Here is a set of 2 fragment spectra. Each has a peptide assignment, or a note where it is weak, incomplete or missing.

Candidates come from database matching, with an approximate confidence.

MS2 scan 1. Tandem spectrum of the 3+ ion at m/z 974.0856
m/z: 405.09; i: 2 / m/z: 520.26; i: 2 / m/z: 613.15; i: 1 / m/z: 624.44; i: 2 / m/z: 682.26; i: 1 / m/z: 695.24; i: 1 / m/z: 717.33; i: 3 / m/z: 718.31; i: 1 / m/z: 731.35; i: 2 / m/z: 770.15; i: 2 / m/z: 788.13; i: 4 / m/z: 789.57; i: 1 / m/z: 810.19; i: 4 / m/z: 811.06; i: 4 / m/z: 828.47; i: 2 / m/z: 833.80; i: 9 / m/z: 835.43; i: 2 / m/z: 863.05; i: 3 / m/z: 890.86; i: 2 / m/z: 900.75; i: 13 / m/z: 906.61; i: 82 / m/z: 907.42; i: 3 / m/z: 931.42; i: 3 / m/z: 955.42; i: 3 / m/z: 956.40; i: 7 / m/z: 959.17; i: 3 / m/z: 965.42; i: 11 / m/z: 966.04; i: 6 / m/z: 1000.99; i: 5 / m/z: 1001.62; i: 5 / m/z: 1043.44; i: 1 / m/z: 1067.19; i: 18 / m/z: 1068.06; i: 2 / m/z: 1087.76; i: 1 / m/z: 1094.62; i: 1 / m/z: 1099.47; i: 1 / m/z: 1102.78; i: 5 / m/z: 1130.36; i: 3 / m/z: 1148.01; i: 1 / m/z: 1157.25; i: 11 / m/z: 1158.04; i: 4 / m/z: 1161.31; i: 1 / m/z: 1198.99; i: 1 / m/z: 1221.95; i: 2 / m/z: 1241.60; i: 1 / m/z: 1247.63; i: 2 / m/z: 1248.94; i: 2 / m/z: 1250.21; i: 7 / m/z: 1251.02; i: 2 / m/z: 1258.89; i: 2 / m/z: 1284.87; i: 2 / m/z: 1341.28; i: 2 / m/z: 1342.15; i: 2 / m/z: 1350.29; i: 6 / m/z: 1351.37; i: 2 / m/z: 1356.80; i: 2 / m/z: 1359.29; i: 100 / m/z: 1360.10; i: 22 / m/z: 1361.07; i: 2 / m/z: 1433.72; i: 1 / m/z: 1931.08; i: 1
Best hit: IENGMEMTNTVSQERTSDC[+57.0215]IGSEGM[+15.9949]K, 0.55
Assigned peaks: 906.61: b8; 900.75: y16^2; 955.42: b17^2; 907.42: b8 iso1; 1356.80: y12; 624.44: y6

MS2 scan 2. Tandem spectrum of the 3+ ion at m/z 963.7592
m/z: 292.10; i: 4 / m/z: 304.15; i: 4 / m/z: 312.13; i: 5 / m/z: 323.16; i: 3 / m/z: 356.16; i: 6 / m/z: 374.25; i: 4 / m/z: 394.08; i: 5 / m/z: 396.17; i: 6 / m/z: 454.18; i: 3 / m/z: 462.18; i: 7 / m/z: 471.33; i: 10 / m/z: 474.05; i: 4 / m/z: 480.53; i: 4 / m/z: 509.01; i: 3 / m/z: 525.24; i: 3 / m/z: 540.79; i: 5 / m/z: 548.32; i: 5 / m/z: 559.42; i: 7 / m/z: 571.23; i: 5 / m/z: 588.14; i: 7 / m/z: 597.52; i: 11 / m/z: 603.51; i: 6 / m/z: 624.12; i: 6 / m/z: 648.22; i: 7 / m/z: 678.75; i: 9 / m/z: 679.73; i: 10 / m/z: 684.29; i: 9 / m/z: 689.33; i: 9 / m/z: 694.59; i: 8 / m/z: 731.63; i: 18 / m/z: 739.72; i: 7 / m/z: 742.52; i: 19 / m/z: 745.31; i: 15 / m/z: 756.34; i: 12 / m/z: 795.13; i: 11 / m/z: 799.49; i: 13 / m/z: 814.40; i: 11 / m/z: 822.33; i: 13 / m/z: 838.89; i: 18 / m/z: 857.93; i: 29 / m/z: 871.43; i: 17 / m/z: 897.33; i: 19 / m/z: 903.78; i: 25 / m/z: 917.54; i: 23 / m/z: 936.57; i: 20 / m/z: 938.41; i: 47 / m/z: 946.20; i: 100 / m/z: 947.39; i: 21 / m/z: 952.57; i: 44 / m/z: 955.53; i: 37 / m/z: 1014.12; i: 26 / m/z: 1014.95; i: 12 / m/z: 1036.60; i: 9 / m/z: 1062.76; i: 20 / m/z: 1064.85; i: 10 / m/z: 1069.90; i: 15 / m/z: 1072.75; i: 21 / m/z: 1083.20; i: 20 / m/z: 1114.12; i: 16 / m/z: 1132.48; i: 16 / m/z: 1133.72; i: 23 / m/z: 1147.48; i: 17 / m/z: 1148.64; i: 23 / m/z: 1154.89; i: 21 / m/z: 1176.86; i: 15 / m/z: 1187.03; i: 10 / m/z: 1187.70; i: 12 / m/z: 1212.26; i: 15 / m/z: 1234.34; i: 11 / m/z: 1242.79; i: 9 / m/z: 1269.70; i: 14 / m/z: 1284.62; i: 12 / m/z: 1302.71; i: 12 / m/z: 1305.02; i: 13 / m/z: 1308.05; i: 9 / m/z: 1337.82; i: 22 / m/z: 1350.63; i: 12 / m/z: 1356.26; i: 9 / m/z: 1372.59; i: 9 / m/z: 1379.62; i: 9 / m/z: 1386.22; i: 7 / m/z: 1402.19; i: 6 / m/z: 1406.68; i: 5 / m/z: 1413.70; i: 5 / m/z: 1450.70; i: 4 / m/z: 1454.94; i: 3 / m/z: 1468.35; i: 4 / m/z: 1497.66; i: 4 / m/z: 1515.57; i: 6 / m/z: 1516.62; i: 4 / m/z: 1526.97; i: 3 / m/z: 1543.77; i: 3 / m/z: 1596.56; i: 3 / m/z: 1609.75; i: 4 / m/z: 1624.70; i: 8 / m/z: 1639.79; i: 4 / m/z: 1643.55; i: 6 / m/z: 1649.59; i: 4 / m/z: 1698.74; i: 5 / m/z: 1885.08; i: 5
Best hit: ADEPIADYAAMDDVM[+15.9949]QGKDEFVLGIC[+57.0215], 0.90
Elemental formula: C123H189N29O45S3; Order not fixed by the main ion series: A1-A6, D7-A9, A10-M11, V14-M15, Q16-G17, D19-V22, L23-G24
Assigned peaks: 946.20: b9; 952.57: y8; 1148.64: b11; 947.39: b9 iso1; 1147.48: y20^2; 871.43: y15^2; 756.34: y13^2; 597.52: b6; 1356.26: b25^2; 1624.70: b15; 462.18: y4; 540.79: y9^2; 292.10: y2

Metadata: Proteolytic enzyme: trypsin. Data acquired on LTQ Orbitrap Velos. Fragment masses are of low resolution, good to about 0.5 m/z.